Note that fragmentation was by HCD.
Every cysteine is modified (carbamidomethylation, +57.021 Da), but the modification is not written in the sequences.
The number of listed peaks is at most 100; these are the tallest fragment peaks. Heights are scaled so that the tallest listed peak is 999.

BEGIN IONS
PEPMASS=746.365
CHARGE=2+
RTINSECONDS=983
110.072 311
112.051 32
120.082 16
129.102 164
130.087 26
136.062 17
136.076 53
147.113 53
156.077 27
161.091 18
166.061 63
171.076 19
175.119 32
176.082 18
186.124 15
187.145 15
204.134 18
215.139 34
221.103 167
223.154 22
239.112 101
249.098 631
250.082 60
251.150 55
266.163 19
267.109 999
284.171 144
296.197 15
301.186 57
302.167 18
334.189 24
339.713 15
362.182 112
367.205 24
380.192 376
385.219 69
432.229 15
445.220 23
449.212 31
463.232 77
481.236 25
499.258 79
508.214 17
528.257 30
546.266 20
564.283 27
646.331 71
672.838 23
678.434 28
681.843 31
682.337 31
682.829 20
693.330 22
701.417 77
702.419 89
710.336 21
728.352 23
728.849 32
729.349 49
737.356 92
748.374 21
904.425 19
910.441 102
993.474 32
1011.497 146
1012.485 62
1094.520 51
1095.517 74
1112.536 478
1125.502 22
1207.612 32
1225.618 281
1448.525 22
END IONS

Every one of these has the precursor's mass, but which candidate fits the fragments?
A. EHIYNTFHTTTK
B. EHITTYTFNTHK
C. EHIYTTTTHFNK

Final answer: B, EHITTYTFNTHK. Compare the matched b and y ions: 6 for A, 14 for B and 7 for C.

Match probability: 99%
Explained peaks: 267.109 [b2], 249.098 [b2-H2O], 1112.536 [y9], 380.192 [b3], 110.072 [Imm-H], 1225.618 [y10], 129.102 [y1-H2O], 1011.497 [y8], 284.171 [y2], 362.182 [b3-H2O], 910.441 [y7], 239.112 [a2], 737.356 [parent-H2O++], 499.258 [y4], 463.232 [b4-H2O], 1095.517 [y9-NH3], 646.331 [y5], 385.219 [y3], 251.150 [int. HI], 136.076 [Imm-Y], 147.113 [y1], 1094.520 [y9-H2O], 215.139 [int. IT], 1207.612 [y10-H2O], 993.474 [b8], 681.843 [y11++], 564.283 [b5-H2O], 130.087 [y1-NH3], 481.236 [b4], 367.205 [y3-H2O], 672.838 [y11-H2O++], 223.154 [int. HI-CO], 266.163 [y2-H2O], 120.082 [Imm-F], 187.145 [int. IT-CO]